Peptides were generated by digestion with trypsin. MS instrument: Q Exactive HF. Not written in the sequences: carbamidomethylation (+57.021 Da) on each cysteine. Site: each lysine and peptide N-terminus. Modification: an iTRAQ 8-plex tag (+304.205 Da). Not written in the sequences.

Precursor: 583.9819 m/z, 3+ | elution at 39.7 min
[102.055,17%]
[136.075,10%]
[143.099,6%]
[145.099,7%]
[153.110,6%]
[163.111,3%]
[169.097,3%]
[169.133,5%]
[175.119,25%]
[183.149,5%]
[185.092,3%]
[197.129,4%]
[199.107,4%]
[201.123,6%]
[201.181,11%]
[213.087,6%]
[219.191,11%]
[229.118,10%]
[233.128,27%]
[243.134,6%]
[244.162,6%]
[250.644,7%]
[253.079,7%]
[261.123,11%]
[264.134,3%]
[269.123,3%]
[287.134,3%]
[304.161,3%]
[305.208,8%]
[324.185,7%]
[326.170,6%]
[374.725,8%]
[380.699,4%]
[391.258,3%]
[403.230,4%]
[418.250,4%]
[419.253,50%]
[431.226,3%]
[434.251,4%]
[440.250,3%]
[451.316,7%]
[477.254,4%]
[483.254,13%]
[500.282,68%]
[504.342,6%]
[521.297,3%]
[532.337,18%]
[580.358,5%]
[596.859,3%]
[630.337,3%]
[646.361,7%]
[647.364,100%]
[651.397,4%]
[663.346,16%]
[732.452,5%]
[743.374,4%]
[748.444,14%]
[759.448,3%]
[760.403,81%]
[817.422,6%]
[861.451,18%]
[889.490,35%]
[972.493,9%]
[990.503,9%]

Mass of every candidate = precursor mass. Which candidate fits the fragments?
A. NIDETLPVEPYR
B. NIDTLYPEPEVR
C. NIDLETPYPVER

C fits best.

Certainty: 0.99
Matched peaks: 647.364 = b3; 760.403 = y6; 500.282 = y4; 419.253 = b1; 889.490 = b5; 233.128 = internal-PY-28; 175.119 = y1; 532.337 = b2; 861.451 = y7; 102.055 = imm E; 663.346 = y5; 483.254 = y4-17; 261.123 = internal-PY; 229.118 = internal-ID; 136.075 = imm Y; 972.493 = y8-18; 990.503 = y8; 250.644 = y4^2; 201.123 = internal-ID-28; 243.134 = internal-LE; 504.342 = a2; 326.170 = internal-PVE; 169.133 = internal-PV-28; 380.699 = y6^2; 197.129 = internal-PV; 403.230 = y3; 743.374 = y6-17; 199.107 = internal-TP; 431.226 = y7^2; 304.161 = y2; 287.134 = y2-17; 391.258 = a1; 630.337 = b3-17